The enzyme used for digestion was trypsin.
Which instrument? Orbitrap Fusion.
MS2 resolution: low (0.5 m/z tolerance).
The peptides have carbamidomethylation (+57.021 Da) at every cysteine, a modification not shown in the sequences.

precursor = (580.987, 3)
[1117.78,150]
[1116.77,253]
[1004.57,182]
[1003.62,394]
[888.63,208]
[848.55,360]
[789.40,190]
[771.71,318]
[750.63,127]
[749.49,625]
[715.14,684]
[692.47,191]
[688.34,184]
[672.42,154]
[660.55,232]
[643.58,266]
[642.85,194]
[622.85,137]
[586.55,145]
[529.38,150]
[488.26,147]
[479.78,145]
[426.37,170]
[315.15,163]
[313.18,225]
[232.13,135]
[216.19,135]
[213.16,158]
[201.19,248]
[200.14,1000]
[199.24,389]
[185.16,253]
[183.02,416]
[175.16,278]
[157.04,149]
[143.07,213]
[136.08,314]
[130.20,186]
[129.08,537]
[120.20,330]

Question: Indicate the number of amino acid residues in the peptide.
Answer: Residues: 16.

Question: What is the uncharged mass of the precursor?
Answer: Using (m/z − 1.00728) × 3, the mass is 1739.939 Da.

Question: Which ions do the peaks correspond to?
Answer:
y1 +R 175.16
y6 660.55
y7 +E 789.40
y8 +V 888.63
y9 +D 1003.62
y10 +I 1116.77
y11++ +K 622.85
y13++ +PS 715.14
y14++ +I 771.71
b2 +AQ 200.14
y9 iso1 1004.57
y10 iso1 1117.78

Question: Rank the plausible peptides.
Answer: AQIPSKIDVETEVGVR
Confidence: secure

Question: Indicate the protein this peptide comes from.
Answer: Histidinol dehydrogenase (hisD, P57201), residues 102 to 117.

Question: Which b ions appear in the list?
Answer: b2.

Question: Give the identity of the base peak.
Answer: The ion b2 gives the peak at m/z 200.14; it corresponds to the first 2 residues (AQ), charge 1+.

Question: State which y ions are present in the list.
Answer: y1, y6, y7, y8, y9, y10, y11, y13 and y14.